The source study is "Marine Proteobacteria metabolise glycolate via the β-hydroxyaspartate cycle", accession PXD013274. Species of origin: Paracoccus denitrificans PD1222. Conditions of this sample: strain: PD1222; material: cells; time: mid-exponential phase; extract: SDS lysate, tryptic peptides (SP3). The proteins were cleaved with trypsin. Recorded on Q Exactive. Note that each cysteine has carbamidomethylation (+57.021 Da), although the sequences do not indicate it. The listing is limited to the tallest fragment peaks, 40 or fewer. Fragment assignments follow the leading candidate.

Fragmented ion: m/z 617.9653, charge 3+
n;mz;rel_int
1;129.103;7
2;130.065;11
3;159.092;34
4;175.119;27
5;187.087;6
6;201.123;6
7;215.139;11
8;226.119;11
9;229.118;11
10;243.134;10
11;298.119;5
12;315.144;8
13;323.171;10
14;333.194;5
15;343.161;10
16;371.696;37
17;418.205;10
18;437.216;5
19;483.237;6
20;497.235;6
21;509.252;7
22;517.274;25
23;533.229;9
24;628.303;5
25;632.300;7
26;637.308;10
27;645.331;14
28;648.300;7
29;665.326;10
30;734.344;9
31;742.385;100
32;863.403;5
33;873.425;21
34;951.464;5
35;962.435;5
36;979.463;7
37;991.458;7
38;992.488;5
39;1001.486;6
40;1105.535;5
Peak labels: {"175.12": "y1", "517.27": "y5", "645.33": "y6", "323.17": "y6++", "742.39": "y7", "371.70": "y7++", "873.43": "y8", "437.22": "y8++", "1001.49": "y9", "229.12": "b2", "343.16": "b3", "497.24": "b5", "665.33": "b7", "979.46": "b9", "628.30": "y6-NH3", "648.30": "b7-NH3", "962.44": "b9-NH3", "201.12": "a2", "951.46": "a9", "226.12": "internal PQ", "315.14": "internal WQ", "483.24": "internal PAWQ", "509.25": "internal PGPAW", "637.31": "internal PGPAWQ", "159.09": "W immonium"}
Plausible peptides:
- IDNPGPAWQMPQGGIDR	99%
Modified residues: none | Mass error: +0.4 ppm | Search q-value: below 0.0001 | Taxon: Paracoccus denitrificans | Order not fixed by the main ion series: I1-D2, P4-G5, P6-A7, G13-D16